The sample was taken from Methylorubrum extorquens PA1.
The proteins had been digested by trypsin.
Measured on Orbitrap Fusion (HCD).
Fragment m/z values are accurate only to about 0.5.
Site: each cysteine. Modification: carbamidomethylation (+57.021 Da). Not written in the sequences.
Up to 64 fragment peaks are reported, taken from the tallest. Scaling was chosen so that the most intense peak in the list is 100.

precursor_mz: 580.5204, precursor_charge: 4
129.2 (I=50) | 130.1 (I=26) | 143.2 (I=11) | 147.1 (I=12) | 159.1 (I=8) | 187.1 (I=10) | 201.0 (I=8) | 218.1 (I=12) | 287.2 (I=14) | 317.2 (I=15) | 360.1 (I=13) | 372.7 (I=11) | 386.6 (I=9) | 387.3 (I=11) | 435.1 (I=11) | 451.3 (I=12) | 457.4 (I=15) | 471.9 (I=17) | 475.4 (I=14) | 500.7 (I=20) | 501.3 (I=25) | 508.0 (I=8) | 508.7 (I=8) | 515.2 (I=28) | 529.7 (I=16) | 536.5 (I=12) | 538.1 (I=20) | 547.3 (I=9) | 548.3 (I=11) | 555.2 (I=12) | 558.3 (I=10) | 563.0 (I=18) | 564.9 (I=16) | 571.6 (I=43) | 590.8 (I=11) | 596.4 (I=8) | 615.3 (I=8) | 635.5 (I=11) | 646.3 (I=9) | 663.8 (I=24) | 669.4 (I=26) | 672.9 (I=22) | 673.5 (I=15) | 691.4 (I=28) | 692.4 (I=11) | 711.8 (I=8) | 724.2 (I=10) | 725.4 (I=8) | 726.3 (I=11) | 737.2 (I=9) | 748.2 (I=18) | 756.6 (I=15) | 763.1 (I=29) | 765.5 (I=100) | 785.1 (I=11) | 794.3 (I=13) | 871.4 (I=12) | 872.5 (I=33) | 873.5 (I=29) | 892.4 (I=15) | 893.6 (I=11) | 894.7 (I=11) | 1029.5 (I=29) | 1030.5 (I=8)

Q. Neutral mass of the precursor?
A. With 1.00728 as the proton mass, (m/z − 1.00728) × 4 = 2318.052 Da.

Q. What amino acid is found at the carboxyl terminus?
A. R = arginine.

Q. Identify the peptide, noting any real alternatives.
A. KQFAESVGENTVHGSDSADNAR (near certain)

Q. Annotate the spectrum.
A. y3 +NAR (360.1) | y7 (748.2) | y9 +GS (892.4) | y10 +H (1029.5) | y11++ +V (564.9) | y14++ +ENT (737.2) | y15++ +G (765.5) | b2++ +KQ (129.2) | b6 (691.4) | b11++ (596.4) | b4 or y4 (475.4) | b6 isotope (692.4) | y9 isotope (893.6) | y10 isotope (1030.5)

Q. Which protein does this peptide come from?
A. Nucleoside diphosphate kinase (ndk, A9W4A4), residues 105 to 126.

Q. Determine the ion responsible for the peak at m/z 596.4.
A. m/z 596.4 represents b11++, namely the first 11 residues (KQFAESVGENT), charge 2+.

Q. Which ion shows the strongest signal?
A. Peak at m/z 765.5, assigned y15++: the last 15 residues (GENTVHGSDSADNAR), charge 2+.

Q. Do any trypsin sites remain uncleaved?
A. missed=1; after K1.